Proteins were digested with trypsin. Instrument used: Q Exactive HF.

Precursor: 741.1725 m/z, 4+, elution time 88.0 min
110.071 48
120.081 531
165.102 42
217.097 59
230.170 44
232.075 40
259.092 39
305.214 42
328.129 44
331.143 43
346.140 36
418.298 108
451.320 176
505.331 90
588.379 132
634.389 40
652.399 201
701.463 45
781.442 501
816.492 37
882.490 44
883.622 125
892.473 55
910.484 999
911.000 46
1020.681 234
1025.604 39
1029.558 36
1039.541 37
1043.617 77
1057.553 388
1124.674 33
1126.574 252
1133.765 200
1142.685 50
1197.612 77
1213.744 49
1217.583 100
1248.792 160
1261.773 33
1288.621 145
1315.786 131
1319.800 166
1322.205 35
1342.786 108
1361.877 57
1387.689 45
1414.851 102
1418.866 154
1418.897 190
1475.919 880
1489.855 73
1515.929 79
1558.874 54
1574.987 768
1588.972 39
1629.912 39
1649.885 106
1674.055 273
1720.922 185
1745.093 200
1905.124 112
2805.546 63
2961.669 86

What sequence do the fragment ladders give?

The uncharged mass of the precursor at m/z 741.1725 (4+) is 2960.661 Da.

y ions, from the C-terminus, starting at water plus a proton (19.018):
y1 451.320: +432.302 = K(+304.21)
y2 883.622: +432.302 = K(+304.21)
y3 1020.681: +137.059 = H
y4 1133.765: +113.084 = L/I
y5 1248.792: +115.027 = D
y6 1361.877: +113.085 = L/I
y7 1418.897: +57.020 = G
y8 1475.919: +57.022 = G
y9 1574.987: +99.068 = V
y10 1674.055: +99.068 = V
y11 1745.093: +71.038 = A
y12 1905.124: +160.031 = C(+57.02)
MH+ - last y ion: 1056.54 = unidentified residues

The b-ion series, read from the N-terminus, with a start of 1.007 (one proton):
b1 418.298: +417.291 = L/I with the terminal +304.21
b2 505.331: +87.033 = S
b3 652.399: +147.068 = F
b4 781.442: +129.043 = E
b5 910.484: +129.042 = E
b6 1057.553: +147.069 = F
b7 1217.583: +160.030 = C(+57.02)
b8 1288.621: +71.038 = A
b9 1387.689: +99.068 = V

The peptide (+304.21)-ISFEEFC(+57.02)AVVGGLDIHK(+304.21)K(+304.21) is the match, with a theoretical mass of 2960.662 Da. Telling L from I takes more than these masses.

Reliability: very high
Labelled peaks: Imm-H 110.071 | Imm-F 120.081 | C(+57.02)A internal 232.075 | EE internal 259.092 | intact tag 305.214 | C(+57.02)AV internal 331.143 | b1 418.298 | y1 451.320 | b2 505.331 | b3-18 634.389 | b3 652.399 | b4 781.442 | a5 882.490 | y2 883.622 | b5-18 892.473 | b5 910.484 | y3 1020.681 | a6 1029.558 | b6-18 1039.541 | b6 1057.553 | y4 1133.765 | b7 1217.583 | y5 1248.792 | b8 1288.621 | y6 1361.877 | b9 1387.689 | y7 1418.897 | y8 1475.919 | y9 1574.987 | y10 1674.055 | y11 1745.093 | y12 1905.124 | p 2961.669